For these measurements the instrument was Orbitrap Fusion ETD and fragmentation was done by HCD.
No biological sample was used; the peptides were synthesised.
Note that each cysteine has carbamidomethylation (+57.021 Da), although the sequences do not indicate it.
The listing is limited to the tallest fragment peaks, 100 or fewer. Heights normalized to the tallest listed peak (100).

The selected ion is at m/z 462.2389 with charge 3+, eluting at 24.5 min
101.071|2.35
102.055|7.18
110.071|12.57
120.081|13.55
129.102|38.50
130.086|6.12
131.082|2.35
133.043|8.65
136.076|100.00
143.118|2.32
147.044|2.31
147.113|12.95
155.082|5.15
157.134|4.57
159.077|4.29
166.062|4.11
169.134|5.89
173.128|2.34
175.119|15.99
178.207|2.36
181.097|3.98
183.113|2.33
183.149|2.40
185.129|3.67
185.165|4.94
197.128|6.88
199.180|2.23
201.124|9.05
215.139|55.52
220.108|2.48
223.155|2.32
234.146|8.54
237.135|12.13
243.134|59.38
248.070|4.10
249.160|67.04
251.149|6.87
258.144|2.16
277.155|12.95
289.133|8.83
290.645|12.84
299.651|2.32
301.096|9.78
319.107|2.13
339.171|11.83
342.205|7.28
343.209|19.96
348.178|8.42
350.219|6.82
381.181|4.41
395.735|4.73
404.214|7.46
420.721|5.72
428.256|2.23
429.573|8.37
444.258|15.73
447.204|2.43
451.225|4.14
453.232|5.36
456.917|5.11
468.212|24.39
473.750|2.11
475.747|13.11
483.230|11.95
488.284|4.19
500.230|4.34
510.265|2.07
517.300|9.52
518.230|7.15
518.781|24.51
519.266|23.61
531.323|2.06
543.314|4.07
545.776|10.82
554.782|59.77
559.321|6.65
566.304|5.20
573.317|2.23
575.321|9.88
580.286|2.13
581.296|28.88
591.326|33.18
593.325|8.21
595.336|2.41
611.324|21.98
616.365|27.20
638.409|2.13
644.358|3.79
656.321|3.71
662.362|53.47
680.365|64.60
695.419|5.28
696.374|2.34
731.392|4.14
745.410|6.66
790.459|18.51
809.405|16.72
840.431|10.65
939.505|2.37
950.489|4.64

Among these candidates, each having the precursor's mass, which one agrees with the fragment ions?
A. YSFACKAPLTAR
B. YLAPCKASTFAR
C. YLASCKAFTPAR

Answer: C
Matched b and y ions by option: 2 for A, 6 for B and 13 for C.

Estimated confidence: very high
Ion assignments:
120.081: imm(F)
131.082: internal AS-CO
133.043: imm(C(cam))
136.076: imm(Y)
157.134: internal LA-CO
159.077: internal AS
175.119: y1
185.129: internal LA
248.070: internal SC
249.160: a2
277.155: b2
289.133: internal CK
301.096: internal ASC-H2O
319.107: internal ASC
343.209: y3
395.735: y7^2
444.258: y4
447.204: internal ASCK
475.747: y8^2
519.266: y9^2
545.776: y10-H2O^2
554.782: y10^2
573.317: y5-H2O
591.326: y5
611.324: y11^2
644.358: y6-H2O
662.362: y6
790.459: y7
950.489: y8